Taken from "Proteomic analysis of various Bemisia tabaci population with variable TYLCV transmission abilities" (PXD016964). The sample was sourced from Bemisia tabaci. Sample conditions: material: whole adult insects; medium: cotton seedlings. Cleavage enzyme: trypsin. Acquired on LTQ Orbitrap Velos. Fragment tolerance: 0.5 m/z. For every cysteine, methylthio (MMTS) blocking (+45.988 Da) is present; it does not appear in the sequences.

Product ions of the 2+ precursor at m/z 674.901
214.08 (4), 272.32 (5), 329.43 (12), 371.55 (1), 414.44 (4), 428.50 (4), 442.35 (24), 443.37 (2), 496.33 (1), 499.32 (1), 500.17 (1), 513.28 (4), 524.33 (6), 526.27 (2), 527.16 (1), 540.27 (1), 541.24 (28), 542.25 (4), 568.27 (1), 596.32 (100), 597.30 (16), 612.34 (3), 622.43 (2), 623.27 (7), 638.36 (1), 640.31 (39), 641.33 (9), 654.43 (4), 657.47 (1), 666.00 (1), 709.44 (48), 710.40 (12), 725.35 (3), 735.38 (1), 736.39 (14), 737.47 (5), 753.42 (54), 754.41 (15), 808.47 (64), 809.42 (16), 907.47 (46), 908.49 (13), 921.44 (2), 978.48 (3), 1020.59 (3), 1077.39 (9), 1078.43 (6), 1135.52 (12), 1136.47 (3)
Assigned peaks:
- y2, 272.32
- y5, 499.32
- y6, 596.32
- y7, 709.44
- y8, 808.47
- y9, 907.47
- y10, 1020.59
- y11, 1135.52
- b2, 214.08
- b4, 442.35
- b5, 541.24
- b6, 640.31
- b7, 753.42
- b9, 921.44
- b10, 978.48
- b5-NH3, 524.33
- b6-H2O, 622.43
- b6-NH3, 623.27
- b7-H2O, 735.38
- b7-NH3, 736.39
- a5, 513.28
- a6, 612.34
- a7, 725.35
- b4 M+1, 443.37
- b5 M+1, 542.25
- y6 M+1, 597.30
- b6 M+1, 641.33
- y7 M+1, 710.40
- b7-NH3 M+1, 737.47
- b7 M+1, 754.41
- y8 M+1, 809.42
- y9 M+1, 908.49
- y11 M+1, 1136.47
Potential peptides:
1. NVDIVVIPAGVPR [99%]
Monoisotopic mass: 1347.7874 Da; Intensity explained: 92%; Backbone bonds with an ion: 10 of 12; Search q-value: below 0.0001; From protein: Malate dehydrogenase (BEMITA_LOCUS7551, A0A7S5HG64); Location: 96-108; Taxon: Bemisia tabaci; Precursor neutral mass: 1347.787 Da